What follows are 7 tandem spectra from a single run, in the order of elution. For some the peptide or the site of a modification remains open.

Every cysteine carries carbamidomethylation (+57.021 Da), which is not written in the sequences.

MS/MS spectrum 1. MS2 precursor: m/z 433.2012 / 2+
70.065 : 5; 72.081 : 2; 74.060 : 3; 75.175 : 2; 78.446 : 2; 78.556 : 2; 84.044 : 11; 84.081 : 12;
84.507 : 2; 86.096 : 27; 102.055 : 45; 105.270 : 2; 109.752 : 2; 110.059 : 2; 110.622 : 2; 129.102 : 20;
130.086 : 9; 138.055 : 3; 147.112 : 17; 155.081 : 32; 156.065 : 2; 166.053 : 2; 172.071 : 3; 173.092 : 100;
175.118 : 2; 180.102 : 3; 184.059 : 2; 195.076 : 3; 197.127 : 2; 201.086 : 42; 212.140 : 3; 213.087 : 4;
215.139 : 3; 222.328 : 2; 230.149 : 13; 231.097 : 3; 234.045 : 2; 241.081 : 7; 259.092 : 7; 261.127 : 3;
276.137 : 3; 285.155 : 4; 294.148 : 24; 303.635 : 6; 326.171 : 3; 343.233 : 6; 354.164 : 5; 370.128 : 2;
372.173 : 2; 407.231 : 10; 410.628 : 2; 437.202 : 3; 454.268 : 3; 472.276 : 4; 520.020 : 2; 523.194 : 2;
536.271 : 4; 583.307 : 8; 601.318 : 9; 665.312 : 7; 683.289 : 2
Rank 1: AEEEIM(+15.99)K (0.99)
Neutral mass: 864.388 Da
Fragment ions: 173.092 = a2, 102.055 = Imm-E, 201.086 = b2, 86.096 = Imm-L/I, 294.148 = y2, 129.102 = y1-H2O, 147.112 = y1, 230.149 = y2-CH4SO, 84.081 = Imm-K-NH3, 84.044 = Imm-E-H2O, 407.231 = y3, 130.086 = y1-NH3, 601.318 = y5-CH4SO, 665.312 = y5, 259.092 = EE internal, 241.081 = EE-H2O internal, 343.233 = y3-CH4SO, 354.164 = EEI-H2O internal, 472.276 = y4-CH4SO, 536.271 = y4, 261.127 = IM(+15.99) internal, 231.097 = EE-CO internal, 276.137 = y2-H2O, 372.173 = EEI internal

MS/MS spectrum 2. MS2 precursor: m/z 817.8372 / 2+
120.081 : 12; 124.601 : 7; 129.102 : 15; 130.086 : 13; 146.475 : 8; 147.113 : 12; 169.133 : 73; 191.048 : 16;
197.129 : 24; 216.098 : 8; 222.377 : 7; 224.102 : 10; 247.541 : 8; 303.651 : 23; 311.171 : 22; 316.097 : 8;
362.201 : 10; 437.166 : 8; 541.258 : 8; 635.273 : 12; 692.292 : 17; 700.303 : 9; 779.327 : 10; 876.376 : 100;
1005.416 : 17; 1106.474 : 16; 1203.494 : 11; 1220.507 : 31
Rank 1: unknown
Neutral mass: 1633.660 Da

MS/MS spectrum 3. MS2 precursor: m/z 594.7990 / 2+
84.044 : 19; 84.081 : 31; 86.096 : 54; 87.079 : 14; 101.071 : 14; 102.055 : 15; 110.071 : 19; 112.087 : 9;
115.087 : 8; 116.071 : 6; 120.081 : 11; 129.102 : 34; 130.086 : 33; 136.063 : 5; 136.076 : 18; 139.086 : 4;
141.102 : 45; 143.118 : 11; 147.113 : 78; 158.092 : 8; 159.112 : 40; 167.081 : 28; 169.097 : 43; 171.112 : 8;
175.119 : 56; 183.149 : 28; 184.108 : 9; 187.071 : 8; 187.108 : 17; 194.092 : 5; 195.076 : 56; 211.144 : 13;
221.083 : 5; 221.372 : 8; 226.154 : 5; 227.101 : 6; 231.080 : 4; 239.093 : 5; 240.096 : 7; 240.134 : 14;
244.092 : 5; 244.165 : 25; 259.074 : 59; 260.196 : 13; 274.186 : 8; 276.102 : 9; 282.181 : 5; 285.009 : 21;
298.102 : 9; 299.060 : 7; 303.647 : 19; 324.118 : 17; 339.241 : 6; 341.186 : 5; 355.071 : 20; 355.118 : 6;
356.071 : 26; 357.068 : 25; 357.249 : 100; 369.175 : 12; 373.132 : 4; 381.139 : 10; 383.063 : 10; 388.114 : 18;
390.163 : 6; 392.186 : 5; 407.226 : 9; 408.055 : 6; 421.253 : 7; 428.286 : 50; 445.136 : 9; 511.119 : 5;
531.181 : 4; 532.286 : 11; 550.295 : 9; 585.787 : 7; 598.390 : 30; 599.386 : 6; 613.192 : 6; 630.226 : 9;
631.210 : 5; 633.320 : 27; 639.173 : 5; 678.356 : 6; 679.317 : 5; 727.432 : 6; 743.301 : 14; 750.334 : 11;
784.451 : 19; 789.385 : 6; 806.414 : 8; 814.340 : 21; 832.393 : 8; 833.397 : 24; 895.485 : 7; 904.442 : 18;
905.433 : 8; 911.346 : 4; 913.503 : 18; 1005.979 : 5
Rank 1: QM(+15.99)EGEGIAPIK (0.99)
Neutral mass: 1187.583 Da
Fragment ions: 357.249 = y3, 147.113 = y1, 259.074 = b2-NH3, 86.096 = Imm-L/I, 428.286 = y4, 129.102 = y1-H2O, 130.086 = y1-NH3, 84.081 = Imm-K-NH3, 598.390 = y6, 814.340 = b8-H2O, 84.044 = Imm-E-H2O, 784.451 = y8, 388.114 = b3-NH3, 913.503 = y9, 102.055 = Imm-E, 101.071 = a1, 743.301 = b7-H2O, 260.196 = y2, 445.136 = b4-NH3, 276.102 = b2, 585.787 = parent-H2O(2+), 895.485 = y9-H2O, 727.432 = y7, 339.241 = y3-H2O, 282.181 = IAP internal, 244.092 = GEG internal, 373.132 = EGEG internal

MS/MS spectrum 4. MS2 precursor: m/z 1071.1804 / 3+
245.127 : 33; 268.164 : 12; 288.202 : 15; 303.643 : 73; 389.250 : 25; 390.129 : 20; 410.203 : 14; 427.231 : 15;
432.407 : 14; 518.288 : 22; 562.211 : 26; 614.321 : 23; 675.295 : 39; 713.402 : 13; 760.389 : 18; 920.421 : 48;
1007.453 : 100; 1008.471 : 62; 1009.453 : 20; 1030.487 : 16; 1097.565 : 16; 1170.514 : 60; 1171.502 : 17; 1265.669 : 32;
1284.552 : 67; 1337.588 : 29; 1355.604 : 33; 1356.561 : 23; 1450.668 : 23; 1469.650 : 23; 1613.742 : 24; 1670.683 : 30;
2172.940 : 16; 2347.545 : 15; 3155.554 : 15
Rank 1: SDDPFIQQVALLTLSNNANYSCNQETIR (0.90)
Neutral mass: 3210.519 Da
Fragment ions: 1007.453 = y8, 1284.552 = y10, 1170.514 = y9, 920.421 = y7, 675.295 = b6, 1355.604 = y11, 245.127 = PF internal, 1337.588 = y11-H2O, 562.211 = b5, 389.250 = y3, 1469.650 = y12, 518.288 = y4, 760.389 = y6, 1030.487 = b9, 427.231 = QQVA internal, 288.202 = y2

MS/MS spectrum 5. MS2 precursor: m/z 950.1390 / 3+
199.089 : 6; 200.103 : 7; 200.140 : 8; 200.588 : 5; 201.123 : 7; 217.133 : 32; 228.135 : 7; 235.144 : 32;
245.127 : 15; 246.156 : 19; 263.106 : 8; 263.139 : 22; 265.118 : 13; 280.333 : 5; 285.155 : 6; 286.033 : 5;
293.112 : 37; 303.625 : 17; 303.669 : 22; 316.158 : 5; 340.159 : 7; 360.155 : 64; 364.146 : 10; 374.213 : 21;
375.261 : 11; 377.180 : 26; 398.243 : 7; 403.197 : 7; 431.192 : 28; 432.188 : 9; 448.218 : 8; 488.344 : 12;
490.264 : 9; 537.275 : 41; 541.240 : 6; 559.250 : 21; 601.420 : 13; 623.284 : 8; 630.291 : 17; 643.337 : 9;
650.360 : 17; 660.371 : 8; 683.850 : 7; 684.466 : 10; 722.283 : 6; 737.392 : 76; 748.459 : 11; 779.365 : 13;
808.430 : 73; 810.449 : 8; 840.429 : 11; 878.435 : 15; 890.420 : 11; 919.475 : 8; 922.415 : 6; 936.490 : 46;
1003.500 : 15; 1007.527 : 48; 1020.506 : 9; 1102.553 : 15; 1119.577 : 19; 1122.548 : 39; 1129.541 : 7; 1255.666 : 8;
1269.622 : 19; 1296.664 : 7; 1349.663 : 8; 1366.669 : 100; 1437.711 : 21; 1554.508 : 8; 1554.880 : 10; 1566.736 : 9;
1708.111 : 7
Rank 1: YVNLGLCSLVYEAPFDAQASLYQAR (0.99)
Neutral mass: 2847.395 Da
Fragment ions: 1366.669 = y12, 737.392 = y6, 808.430 = y7, 360.155 = b3-NH3, 1007.527 = y9, 936.490 = y8, 537.275 = y4, 1122.548 = y10, 293.112 = YE internal, 235.144 = a2, 431.192 = APFD internal, 377.180 = b3, 263.139 = b2, 559.250 = PFDAQ internal, 374.213 = y3, 1437.711 = y13, 246.156 = y2, 1119.577 = b10, 1269.622 = y11, 650.360 = y5, 630.291 = PFDAQA internal, 1102.553 = b10-NH3, 245.127 = b2-H2O, 1003.500 = b9-NH3, 265.118 = YE-CO internal, 364.146 = YEA internal, 490.264 = b4, 1566.736 = y14, 1020.506 = b9, 643.337 = b6-NH3, 1349.663 = y12-NH3, 200.140 = NL-CO internal, 660.371 = b6, 683.850 = y12(2+), 228.135 = NL internal, 201.123 = SL internal, 200.103 = AQ internal, 285.155 = NLG internal

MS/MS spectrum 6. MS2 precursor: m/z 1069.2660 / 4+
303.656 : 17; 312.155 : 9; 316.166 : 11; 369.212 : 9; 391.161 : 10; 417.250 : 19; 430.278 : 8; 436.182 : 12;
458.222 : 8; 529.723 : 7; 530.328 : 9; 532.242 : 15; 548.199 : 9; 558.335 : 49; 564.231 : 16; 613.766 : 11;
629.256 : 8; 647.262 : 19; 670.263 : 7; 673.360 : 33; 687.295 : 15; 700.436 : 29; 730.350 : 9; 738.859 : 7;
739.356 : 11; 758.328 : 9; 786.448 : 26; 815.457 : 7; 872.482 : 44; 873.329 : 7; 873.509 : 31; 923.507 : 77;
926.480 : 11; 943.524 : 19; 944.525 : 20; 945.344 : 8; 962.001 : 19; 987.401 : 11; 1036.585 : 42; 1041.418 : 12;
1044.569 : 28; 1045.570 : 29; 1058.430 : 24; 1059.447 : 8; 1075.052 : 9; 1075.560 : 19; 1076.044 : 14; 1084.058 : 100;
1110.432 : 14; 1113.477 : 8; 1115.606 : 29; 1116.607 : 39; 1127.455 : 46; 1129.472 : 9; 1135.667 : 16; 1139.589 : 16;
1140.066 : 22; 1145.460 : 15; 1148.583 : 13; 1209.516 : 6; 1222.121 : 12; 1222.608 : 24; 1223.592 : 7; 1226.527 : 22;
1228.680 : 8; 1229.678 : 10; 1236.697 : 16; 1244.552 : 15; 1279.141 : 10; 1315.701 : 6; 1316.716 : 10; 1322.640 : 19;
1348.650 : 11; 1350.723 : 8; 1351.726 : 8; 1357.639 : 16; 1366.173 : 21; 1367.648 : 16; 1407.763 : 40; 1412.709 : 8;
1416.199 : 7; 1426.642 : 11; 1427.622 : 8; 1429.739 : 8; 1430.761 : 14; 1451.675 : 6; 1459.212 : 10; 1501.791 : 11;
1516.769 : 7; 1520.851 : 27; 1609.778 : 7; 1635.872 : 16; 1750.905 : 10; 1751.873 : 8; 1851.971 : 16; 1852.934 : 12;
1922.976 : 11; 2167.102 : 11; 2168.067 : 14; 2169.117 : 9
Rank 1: ISEQNDADNASVLSVSSNFEPFATDDLGNTVIHLDQALAR (0.99)
Neutral mass: 4273.035 Da
Fragment ions: 1084.058 = y20(2+), 923.507 = y8, 558.335 = y5, 1127.455 = b11-H2O, 1036.585 = y9, 1407.763 = y13, 673.360 = y6, 1520.851 = y14, 786.448 = y7, 1058.430 = b10, 1226.527 = b12-H2O, 1140.066 = y21-NH3(2+), 1366.173 = y25(2+), 647.262 = PFATDD internal, 1322.640 = y24(2+), 1075.560 = y20-NH3(2+), 962.001 = y18(2+), 1139.589 = y21-H2O(2+), 1635.872 = y15, 1135.667 = y10, 1851.971 = y17, 1357.639 = b13, 1236.697 = y11, 1145.460 = b11, 1244.552 = b12, 532.242 = PFATD internal, 687.295 = b6, 1148.583 = y21(2+), 1222.121 = y22(2+), 436.182 = SSNF internal, 1041.418 = b10-NH3, 1426.642 = b14-H2O, 2167.102 = y20, 316.166 = PFA internal, 987.401 = b9, 1922.976 = y18, 926.480 = y17(2+), 391.161 = NFE internal, 1279.141 = y23(2+), 1750.905 = y16, 1459.212 = y27(2+), 758.328 = b7, 312.155 = b3-H2O, 1075.052 = y20-H2O(2+), 458.222 = b4, 430.278 = y4, 1351.726 = y12+i, 1350.723 = y12, 1427.622 = b14-NH3, 670.263 = b6-NH3

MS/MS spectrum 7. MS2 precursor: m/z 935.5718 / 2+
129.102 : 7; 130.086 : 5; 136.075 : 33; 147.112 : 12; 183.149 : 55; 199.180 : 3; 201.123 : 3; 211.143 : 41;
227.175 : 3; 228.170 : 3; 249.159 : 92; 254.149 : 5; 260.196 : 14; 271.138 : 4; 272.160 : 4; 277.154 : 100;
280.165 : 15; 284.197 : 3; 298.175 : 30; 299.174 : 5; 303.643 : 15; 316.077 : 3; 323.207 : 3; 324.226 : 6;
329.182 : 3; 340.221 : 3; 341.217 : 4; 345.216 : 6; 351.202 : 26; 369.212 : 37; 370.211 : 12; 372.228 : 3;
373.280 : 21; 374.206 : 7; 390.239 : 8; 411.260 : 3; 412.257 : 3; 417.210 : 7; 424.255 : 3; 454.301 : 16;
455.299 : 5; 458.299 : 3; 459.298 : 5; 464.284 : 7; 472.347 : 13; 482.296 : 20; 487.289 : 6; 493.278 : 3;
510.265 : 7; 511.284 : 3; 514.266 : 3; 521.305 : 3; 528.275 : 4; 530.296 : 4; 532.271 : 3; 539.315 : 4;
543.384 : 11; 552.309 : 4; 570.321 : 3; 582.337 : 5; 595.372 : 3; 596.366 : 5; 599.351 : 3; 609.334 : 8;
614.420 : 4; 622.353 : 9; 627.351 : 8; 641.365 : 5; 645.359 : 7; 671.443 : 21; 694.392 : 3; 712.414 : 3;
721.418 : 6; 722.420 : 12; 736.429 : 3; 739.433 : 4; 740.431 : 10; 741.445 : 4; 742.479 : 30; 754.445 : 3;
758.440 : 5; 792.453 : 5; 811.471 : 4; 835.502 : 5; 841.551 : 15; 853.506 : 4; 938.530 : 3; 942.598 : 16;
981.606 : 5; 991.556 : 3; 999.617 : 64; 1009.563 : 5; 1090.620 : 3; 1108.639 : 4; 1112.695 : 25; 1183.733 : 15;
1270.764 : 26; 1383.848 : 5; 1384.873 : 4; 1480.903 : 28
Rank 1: YLLPLSALGTVAGAAVLLK (0.99)
Neutral mass: 1869.129 Da
Fragment ions: 277.154 = b2, 249.159 = a2, 999.617 = y11, 183.149 = LP-CO internal, 211.143 = LP internal, 369.212 = PLSA internal, 136.075 = Imm-Y, 742.479 = y8, 298.175 = PLS internal, 1480.903 = y16, 1270.764 = y14, 1112.695 = y12, 671.443 = y7, 373.280 = y3, 482.296 = PLSAL internal, 942.598 = y10, 841.551 = y9, 280.165 = PLS-H2O internal, 1183.733 = y13, 260.196 = y2, 472.347 = y4, 147.112 = y1, 543.384 = y5, 740.431 = b7-H2O, 390.239 = b3, 129.102 = y1-H2O, 487.289 = b4, 324.226 = LLP internal, 1383.848 = y15, 981.606 = y11-H2O, 130.086 = y1-NH3, 254.149 = LSA-H2O internal, 459.298 = a4, 758.440 = b7, 614.420 = y6, 272.160 = LSA internal, 539.315 = PLSALG internal, 853.506 = b8-H2O, 271.138 = AGAA internal, 227.175 = LL internal, 329.182 = SALG internal, 201.123 = LS internal, 199.180 = LL-CO internal, 284.197 = AVL internal, 372.228 = b3-H2O, 411.260 = LPLS internal

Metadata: Species listed for the study: Caenorhabditis elegans and Homo sapiens. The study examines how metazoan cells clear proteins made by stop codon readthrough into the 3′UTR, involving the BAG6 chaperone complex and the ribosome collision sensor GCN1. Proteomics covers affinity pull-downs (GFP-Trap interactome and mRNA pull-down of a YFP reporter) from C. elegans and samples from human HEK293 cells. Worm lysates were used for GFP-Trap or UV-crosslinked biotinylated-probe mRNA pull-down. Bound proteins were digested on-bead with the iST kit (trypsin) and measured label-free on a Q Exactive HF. Digestion enzyme: trypsin. Peptides were fragmented with HCD and the spectra were recorded on Q Exactive HF.